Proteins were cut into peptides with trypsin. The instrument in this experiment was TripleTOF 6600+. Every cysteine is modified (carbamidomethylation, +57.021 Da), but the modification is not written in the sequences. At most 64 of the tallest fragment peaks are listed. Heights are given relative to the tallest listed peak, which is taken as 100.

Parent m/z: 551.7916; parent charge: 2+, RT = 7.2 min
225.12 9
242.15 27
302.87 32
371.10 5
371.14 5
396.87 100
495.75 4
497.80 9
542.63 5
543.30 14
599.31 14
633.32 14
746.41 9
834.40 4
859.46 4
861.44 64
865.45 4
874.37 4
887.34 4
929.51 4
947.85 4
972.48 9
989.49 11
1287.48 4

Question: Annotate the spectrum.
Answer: 633.32 y5, 746.41 y6 +L, 861.44 y7 +D, 989.49 y8 +Q, 242.15 b2 +IQ, 599.31 b5 +DLE, 972.48 y8-NH3, 225.12 b2-NH3

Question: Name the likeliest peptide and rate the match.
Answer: IQDLETQQK
Match probability: 99%
Could also be: none

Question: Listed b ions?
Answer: b2 and b5.

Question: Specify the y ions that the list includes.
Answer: y5, y6, y7 and y8.

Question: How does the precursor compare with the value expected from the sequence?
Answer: From the calculated m/z, 551.7906, an error of +1.9 ppm follows.